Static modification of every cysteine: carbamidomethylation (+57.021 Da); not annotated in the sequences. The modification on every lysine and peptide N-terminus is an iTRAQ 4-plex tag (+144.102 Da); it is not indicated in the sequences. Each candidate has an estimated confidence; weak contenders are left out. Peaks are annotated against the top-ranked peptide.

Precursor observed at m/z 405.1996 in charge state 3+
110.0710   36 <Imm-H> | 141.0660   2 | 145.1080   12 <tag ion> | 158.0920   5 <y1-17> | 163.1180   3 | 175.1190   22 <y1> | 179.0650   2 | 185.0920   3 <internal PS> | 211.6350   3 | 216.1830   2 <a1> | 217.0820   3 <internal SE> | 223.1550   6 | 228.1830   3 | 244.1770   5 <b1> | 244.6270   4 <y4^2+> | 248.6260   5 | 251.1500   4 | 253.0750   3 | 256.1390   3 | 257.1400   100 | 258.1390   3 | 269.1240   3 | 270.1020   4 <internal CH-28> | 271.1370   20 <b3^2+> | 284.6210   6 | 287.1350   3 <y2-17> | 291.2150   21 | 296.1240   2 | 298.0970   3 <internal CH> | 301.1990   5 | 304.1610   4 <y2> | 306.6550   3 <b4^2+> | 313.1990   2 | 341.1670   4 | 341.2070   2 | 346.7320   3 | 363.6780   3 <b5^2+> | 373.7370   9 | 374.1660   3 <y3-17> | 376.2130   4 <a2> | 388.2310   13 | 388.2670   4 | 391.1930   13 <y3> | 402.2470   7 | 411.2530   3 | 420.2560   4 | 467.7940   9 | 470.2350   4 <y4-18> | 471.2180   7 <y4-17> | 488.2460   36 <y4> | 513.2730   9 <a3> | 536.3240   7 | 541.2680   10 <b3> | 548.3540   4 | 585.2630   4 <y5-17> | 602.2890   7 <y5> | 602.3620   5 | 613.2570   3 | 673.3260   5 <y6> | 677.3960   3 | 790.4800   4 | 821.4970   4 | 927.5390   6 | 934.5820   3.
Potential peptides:
* VCHANPSER 99%
Modified residues: only the fixed ones
Molecular formula: C46[13C]3H80N17[15N]O16S
Monoisotopic mass: 1212.5791 Da
Precursor error: -1.8 ppm
Intensity explained: 46%
Protein: Coatomer subunit beta (Copb1, Q9JIF7)
Measured neutral mass: 1212.577 Da

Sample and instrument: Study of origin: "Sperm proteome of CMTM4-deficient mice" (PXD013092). The sample comes from Mus musculus. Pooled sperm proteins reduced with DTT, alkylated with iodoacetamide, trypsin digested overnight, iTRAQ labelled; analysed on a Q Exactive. Sample details: material: sperm; itraq mix: Cmtm4 knockout and wild type. Protein cleavage by trypsin. Measurements were performed with Q Exactive as the instrument.